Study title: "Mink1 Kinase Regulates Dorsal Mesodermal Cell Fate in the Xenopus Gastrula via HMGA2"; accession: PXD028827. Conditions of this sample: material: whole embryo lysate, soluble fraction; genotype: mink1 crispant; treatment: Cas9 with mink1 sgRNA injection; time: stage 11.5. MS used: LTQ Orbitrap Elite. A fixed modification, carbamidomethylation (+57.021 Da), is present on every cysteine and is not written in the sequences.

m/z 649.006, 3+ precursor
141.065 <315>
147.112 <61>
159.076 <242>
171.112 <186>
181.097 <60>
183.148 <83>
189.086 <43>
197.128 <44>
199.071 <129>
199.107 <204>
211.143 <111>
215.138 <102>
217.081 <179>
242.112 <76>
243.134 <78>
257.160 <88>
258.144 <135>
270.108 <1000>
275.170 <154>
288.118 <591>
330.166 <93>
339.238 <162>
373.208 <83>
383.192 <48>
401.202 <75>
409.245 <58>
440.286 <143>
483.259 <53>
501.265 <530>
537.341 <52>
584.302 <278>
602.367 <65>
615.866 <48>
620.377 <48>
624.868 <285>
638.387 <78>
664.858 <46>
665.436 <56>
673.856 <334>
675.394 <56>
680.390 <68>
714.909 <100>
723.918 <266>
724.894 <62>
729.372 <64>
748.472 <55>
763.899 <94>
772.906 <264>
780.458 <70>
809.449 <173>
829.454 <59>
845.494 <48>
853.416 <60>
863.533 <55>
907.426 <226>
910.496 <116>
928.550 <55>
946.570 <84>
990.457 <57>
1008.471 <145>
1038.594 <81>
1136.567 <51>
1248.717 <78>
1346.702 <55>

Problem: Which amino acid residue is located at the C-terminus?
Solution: Residue: lysine (K).

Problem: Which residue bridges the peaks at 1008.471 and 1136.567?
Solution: The gap amounts to 128.096; the matching residue is lysine (K) at residue mass 128.095.

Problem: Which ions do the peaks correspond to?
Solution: y1 (147.11) | y2 (275.17) | y4 (501.27) | y7 (907.43) | y8 (1008.47) | y9 (1136.57) | y11 (1346.70) | y11++ (673.86) | y13++ (772.91) | y14++ (829.45) | b2 (159.08) | b3 (288.12) | b4 (401.20) | y2-H2O (257.16) | y2-NH3 (258.14) | y4-H2O (483.26) | y5-H3PO4 (584.30) | y8-H3PO4 (910.50) | y8-H2O (990.46) | y11-H3PO4 (1248.72) | y11-H3PO4++ (624.87) | y12-H3PO4++ (675.39) | y13-H3PO4++ (723.92) | y13-H2O++ (763.90) | y14-H3PO4++ (780.46) | b2-H2O (141.07) | b3-H2O (270.11) | b4-H2O (383.19) | a4 (373.21) | int. PT-CO (171.11) | int. PT-H2O (181.10) | int. LP-CO (183.15) | int. SE-CO (189.09) | int. SE-H2O (199.07) | int. PT (199.11) | int. LP (211.14) | int. EL-CO (215.14) | int. SE (217.08) | int. EL (243.13) | int. SEL (330.17) | int. PLK (339.24) | int. LPTP (409.25) | int. TPLK (440.29) | int. PTPLK (537.34) | int. PTPLKT (638.39) | int. PLKTPK (665.44)

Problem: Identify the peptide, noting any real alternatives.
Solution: ASELPTPLKTPKT(+79.97)PEQK, probability 0.95; or ASELPTPLKT(+79.97)PKTPEQK, probability 0.05

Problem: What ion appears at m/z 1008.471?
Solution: Identity of m/z 1008.471: y8 - the last 8 residues (TPKTPEQK), charge 1+.